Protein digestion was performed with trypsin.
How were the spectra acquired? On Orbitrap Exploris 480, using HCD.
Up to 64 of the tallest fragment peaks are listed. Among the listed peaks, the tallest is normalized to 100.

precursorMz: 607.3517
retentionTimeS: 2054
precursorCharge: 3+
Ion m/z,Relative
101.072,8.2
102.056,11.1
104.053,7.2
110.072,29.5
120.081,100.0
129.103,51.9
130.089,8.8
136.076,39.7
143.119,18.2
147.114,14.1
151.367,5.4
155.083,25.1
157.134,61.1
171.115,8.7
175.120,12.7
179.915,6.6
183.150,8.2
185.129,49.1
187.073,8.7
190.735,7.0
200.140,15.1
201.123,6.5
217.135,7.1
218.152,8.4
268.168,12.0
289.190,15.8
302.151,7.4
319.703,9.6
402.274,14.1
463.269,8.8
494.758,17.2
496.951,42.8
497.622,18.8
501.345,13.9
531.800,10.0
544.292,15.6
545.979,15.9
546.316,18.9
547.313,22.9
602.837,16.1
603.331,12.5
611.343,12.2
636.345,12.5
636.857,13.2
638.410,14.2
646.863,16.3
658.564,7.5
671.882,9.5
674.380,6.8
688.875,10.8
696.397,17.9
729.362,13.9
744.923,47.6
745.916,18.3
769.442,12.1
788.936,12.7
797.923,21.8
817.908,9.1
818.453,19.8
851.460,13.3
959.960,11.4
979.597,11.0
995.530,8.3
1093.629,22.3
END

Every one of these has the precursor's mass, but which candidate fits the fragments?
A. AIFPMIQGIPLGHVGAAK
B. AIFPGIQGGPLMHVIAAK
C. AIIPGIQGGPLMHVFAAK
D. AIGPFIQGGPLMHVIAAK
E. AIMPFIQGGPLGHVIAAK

Option B. Matched ions (b and y): 7 for A, 15 for B, 6 for C, 13 for D and 9 for E.

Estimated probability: 99%
Annotated peaks: 120.081 -> imm F; 157.134 -> a2; 129.103 -> y1-18; 185.129 -> b2; 744.923 -> y15^2+; 496.951 -> y15^3+; 110.072 -> imm H; 155.083 -> PG internal; 547.313 -> y11^2+; 1093.629 -> y11; 818.453 -> y16^2+; 546.316 -> y16^3+ isotope; 143.119 -> GI-28 internal; 696.397 -> y14^2+; 602.837 -> y12-17^2+; 545.979 -> y16^3+; 289.190 -> y3; 200.140 -> y2-18; 638.410 -> y6; 402.274 -> y4; 147.114 -> y1; 501.345 -> y5; 611.343 -> y12^2+; 769.442 -> y7; 268.168 -> PGI internal; 319.703 -> y6^2+; 130.089 -> y1-17; 171.115 -> GI internal; 218.152 -> y2; 101.072 -> imm Q; 302.151 -> FPG internal; 104.053 -> imm M; 201.123 -> y2-17